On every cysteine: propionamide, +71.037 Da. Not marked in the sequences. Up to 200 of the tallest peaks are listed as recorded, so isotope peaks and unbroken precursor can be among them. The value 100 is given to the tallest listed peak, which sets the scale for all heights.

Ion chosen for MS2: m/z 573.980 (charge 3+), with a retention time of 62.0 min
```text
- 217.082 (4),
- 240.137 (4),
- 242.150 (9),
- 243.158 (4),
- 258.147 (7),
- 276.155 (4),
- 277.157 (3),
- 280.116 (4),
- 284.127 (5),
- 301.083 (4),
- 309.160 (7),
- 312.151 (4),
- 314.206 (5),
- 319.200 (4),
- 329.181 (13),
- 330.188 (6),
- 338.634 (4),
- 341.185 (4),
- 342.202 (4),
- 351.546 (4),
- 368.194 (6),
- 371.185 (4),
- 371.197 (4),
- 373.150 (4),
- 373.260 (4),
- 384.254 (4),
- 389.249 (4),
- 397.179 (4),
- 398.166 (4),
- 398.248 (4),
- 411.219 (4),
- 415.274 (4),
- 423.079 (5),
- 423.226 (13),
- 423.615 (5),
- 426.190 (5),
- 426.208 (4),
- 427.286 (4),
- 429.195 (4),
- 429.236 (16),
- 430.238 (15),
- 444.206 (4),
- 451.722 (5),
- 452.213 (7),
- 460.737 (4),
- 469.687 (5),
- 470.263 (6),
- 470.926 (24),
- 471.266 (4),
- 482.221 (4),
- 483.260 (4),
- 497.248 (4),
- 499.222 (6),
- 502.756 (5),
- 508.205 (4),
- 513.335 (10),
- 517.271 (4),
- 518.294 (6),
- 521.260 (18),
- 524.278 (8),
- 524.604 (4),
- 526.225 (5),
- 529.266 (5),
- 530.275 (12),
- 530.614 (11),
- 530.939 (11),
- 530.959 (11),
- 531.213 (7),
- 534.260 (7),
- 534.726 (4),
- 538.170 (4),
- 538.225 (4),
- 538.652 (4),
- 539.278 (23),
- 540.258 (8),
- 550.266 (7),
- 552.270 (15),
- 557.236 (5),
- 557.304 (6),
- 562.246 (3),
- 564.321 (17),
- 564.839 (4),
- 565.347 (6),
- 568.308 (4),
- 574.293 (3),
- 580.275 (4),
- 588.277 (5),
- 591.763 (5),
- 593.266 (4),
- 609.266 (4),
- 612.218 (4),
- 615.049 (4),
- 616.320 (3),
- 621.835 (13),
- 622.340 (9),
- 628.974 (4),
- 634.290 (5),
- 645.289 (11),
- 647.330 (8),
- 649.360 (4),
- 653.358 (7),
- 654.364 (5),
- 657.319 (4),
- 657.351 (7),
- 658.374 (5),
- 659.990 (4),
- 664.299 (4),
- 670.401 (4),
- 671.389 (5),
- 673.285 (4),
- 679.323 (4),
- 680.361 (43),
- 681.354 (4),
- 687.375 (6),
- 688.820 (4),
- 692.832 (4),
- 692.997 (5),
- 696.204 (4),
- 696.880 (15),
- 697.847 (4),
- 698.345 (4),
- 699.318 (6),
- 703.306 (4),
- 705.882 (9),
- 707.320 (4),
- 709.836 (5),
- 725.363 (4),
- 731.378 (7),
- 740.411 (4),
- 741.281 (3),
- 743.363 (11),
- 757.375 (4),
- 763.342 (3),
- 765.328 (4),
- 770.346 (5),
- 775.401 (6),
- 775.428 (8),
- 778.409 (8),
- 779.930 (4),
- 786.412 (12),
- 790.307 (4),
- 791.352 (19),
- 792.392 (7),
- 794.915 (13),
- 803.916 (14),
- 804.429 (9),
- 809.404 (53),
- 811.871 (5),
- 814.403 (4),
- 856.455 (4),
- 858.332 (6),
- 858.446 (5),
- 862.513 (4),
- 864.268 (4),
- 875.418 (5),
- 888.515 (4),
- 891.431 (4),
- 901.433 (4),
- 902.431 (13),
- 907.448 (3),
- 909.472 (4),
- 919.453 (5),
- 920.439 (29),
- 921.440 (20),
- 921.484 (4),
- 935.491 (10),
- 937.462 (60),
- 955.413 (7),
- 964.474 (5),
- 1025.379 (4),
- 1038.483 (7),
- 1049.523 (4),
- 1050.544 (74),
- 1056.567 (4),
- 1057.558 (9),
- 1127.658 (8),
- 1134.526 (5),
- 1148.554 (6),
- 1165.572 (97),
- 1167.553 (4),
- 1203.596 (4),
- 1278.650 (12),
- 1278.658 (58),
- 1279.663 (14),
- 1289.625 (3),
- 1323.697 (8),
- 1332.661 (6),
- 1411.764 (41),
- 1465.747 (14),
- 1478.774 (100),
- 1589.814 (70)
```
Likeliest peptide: IQSLLDIQEKEFEK
Assignment confidence: 99%
Modified residues: none; Elemental formula: C77H126N18O26; Share of listed intensity explained: 45%; Precursor neutral mass: 1718.918 Da; Residues whose order the peaks leave open: E13-K14
Identified fragments:
b2	242.15
y2-H2O	258.15
y2	276.16
int(SLL)	314.21
b3	329.18
b3 13C	330.19
int(LLD)	342.20
y3	423.23
int(SLLD)	429.24
int(LDIQ)	470.26
y4-H2O	534.26
y4	552.27
b11 2+	649.36
y5	680.36
y11-H2O 2+	687.38
y12-NH3 2+	731.38
b13-H2O 2+	778.41
y13-H2O 2+	794.92
y13 2+	803.92
y6	809.40
y7-H2O	919.45
y7-NH3	920.44
y7-NH3 13C	921.44
y7	937.46
y8	1050.54
y9-NH3	1148.55
y9	1165.57
y10	1278.66
y10 13C	1279.66
y12	1478.77
y13-NH3	1589.81

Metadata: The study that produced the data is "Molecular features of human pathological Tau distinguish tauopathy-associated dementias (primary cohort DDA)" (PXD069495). Organism(s): Homo sapiens. The sample: material: cerebral cortex; clinical group: Alzheimer disease; extract: sarkosyl-insoluble fraction. Proteolysis was carried out with trypsin. The instrument used was timsTOF Pro.